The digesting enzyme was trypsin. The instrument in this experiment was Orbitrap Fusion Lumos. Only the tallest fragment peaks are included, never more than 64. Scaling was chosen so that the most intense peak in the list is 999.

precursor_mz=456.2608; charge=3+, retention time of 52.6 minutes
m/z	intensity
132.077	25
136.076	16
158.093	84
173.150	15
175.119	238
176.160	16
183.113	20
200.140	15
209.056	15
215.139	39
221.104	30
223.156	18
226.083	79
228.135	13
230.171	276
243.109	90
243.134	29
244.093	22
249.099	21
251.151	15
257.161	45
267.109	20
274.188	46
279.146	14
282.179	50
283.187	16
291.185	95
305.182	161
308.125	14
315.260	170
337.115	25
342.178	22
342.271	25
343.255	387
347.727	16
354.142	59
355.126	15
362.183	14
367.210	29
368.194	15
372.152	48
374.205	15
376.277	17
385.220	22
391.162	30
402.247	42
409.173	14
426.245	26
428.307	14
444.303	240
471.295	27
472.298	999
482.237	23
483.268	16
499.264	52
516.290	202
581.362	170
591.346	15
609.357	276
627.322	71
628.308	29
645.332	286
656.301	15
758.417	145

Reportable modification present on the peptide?
Yes, it has a TMT 6/10/11-plex tag on the N-terminus.

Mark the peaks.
[(175.119, "y1+"), (274.188, "y2+"), (402.247, "y3+"), (516.290, "y4+"), (645.332, "y5+"), (758.417, "y6+"), (342.178, "y8+++"), (343.255, "b1+"), (472.298, "b2+"), (609.357, "b3+"), (305.182, "b3++"), (426.245, "b5++"), (483.268, "b6++"), (158.093, "y1-NH3+"), (257.161, "y2-NH3+"), (385.220, "y3-NH3+"), (499.264, "y4-NH3+"), (627.322, "y5-H2O+"), (628.308, "y5-NH3+"), (591.346, "b3-H2O+"), (315.260, "a1+"), (444.303, "a2+"), (581.362, "a3+"), (200.140, "int. QV-CO"), (215.139, "int. LE-CO"), (223.156, "int. HL-CO"), (226.083, "int. EN-H2O"), (228.135, "int. QV"), (243.109, "int. NQ"), (243.134, "int. LE"), (244.093, "int. EN"), (249.099, "int. EH-H2O"), (251.151, "int. HL"), (267.109, "int. EH"), (354.142, "int. ENQ-H2O"), (372.152, "int. ENQ"), (230.171, "intact tag")]

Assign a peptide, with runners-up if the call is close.
  (tmt)-LEHLENQVR: confident